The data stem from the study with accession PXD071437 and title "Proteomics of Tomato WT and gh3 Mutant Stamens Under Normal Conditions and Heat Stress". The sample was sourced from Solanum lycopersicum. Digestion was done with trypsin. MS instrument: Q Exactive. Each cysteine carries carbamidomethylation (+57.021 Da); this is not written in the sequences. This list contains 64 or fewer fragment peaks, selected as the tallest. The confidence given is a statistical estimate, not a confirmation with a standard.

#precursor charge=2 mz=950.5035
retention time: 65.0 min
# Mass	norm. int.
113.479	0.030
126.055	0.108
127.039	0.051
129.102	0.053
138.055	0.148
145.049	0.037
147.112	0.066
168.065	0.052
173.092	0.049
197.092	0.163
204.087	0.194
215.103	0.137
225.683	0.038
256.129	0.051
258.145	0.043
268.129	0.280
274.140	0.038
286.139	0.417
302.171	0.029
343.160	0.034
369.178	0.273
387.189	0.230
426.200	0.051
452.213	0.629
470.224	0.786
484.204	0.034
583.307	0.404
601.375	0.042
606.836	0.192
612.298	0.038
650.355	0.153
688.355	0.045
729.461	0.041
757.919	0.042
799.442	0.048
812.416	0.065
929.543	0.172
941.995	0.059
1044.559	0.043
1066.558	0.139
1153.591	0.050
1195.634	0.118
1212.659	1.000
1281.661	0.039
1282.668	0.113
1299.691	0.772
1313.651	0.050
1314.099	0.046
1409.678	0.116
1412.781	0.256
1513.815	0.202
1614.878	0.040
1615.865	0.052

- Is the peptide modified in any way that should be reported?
  Yes. Modification list: acetylation on the N-terminus.

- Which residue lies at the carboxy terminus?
  Lysine, written K.

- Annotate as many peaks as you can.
  - 147.112: y1
- 601.375: y5
- 729.461: y6
- 929.543: y8
- 1044.559: y9
- 1212.659: y11
- 606.836: y11(2+)
- 1299.691: y12
- 650.355: y12(2+)
- 1412.781: y13
- 1513.815: y14
- 1614.878: y15
- 215.103: b2
- 286.139: b3
- 387.189: b4
- 688.355: b7
- 129.102: y1-H2O
- 1195.634: y11-NH3
- 1281.661: y12-H2O
- 1282.668: y12-NH3
- 197.092: b2-H2O
- 268.129: b3-H2O
- 369.178: b4-H2O
- 470.224: b5-H2O
- 583.307: b6-H2O
- 258.145: a3
- 941.995: precursor-NH3(2+)
- 173.092: int TA
- 256.129: int SPA
- 274.140: int TAT
- 302.171: int TLS
- 484.204: int PADAE
- 612.298: int PADAEK

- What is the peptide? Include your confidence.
  [Acetyl]-ATATTLSPADAEKLNNLK
Est. probability: 0.99
Could also be: nothing close

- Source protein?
  UTP--glucose-1-phosphate uridylyltransferase (LOC101248935, A0A3Q7IRS4), residues 2 to 19.

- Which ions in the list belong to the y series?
  y1, y5, y6, y8, y9, y11, y12, y13, y14 and y15.

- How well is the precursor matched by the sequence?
  Error -1.3 ppm vs. calculated m/z 950.5047.